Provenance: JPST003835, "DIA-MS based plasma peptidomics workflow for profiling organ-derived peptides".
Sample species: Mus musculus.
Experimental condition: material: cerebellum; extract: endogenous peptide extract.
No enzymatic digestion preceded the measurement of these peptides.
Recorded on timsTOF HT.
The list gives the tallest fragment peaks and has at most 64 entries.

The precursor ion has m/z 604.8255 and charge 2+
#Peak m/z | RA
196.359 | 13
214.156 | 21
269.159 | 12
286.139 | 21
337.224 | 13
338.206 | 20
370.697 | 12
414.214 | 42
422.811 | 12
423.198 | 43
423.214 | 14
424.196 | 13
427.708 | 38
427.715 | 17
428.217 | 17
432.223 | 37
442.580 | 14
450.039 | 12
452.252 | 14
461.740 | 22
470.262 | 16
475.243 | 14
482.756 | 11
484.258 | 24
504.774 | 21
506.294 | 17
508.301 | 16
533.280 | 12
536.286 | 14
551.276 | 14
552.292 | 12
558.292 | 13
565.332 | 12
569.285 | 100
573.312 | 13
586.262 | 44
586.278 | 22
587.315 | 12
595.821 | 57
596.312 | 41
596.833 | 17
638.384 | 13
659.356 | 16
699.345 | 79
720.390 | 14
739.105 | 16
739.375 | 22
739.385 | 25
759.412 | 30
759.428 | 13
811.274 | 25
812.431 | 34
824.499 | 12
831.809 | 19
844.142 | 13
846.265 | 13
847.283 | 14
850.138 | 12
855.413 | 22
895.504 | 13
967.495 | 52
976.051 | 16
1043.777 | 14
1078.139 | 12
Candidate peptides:
  QILDGIHYLH	0.99
Modified residues: none | Calculated monoisotopic mass: 1207.6350 Da | Matched intensity: 46% | Order not fixed by the main ion series: Q1-I2, G5-I6, L9-H10
Fragment ions: y2+ +LH at 269.159, y3+ +Y at 432.223, y4+ +H at 569.285, y6+ +GI at 739.385, y7++ +D at 427.708, y8+ +L at 967.495, y8++ at 484.258, b4+ at 470.262, y3-H2O+ at 414.214, y8-H2O++ at 475.243, b3-H2O+ at 337.224, b3-NH3+ at 338.206, b4-H2O+ at 452.252, b7-H2O+ at 759.412, b8-H2O++ at 461.740, a2+ at 214.156, parent-H2O++ at 595.821, parent-NH3++ at 596.312, int. LDG at 286.139, int. DGIH at 423.198